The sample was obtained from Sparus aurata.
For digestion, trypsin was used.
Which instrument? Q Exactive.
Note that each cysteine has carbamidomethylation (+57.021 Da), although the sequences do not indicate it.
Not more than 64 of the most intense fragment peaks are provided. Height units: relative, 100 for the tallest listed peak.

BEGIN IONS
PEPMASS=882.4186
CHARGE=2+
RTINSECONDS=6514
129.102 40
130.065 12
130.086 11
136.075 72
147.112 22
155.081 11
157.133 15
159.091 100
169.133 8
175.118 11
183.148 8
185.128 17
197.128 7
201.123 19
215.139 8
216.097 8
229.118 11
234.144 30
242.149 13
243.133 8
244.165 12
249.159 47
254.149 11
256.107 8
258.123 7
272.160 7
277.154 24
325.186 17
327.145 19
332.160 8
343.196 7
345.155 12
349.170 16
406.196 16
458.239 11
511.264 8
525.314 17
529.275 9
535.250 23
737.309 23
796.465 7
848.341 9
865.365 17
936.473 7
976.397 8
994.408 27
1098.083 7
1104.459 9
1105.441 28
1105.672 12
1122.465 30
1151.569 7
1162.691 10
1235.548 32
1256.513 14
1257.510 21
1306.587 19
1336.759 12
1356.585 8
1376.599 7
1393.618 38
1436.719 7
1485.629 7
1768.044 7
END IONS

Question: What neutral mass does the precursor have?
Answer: 1762.823 Da [(m/z − 1.00728) × 2].

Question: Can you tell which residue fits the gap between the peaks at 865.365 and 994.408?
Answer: The match is glutamate (E): gap 129.043, residue mass 129.043.

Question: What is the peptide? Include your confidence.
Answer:
- LAWSALQEQSDWDSK	high

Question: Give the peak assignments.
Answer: 129.102 y1-H2O; 130.086 y1-NH3; 147.112 y1; 157.133 a2; 159.091 W immonium; 185.128 b2; 216.097 int QS; 234.144 y2; 242.149 int LQ; 254.149 int SAL-H2O; 258.123 int AW; 272.160 int SAL; 327.145 int AWS-H2O; 345.155 int AWS; 349.170 y3; 458.239 b4; 511.264 b5-H2O; 529.275 b5; 535.250 y4; 737.309 y6; 848.341 y7-NH3; 865.365 y7; 976.397 y8-H2O; 994.408 y8; 1104.459 y9-H2O; 1105.441 y9-NH3; 1122.465 y9; 1235.548 y10; 1306.587 y11; 1376.599 y12-NH3; 1393.618 y12